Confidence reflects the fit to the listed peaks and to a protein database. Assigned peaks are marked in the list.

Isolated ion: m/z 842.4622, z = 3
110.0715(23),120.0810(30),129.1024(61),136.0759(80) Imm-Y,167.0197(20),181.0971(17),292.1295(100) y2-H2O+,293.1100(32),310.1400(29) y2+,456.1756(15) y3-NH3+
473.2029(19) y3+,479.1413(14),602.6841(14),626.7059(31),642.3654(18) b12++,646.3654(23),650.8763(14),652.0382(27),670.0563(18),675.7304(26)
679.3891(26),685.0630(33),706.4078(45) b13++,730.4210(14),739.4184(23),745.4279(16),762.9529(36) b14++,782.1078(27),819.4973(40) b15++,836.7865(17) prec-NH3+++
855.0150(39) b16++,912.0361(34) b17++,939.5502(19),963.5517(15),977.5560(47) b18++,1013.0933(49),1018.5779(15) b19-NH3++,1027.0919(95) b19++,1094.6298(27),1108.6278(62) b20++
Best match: RNKERISVAAASKLLANMVYQY (confidence 0.90)
Monoisotopic mass: 2524.3584 Da
Intensity explained: 53%
Protein: Proteasome subunit beta type-5 (PSMB5, P28074)
Protein positions: 128-149
Measured neutral mass: 2524.365 Da
Order not shown by the fragments: R1-S12, Q21-Y22

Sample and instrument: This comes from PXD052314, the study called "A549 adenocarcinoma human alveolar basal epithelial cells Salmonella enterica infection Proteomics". Species listed for the study: Escherichia coli and Homo sapiens. No protease was used to prepare these peptides. Tandem mass spectra were obtained on Orbitrap Exploris 480 by means of HCD fragmentation.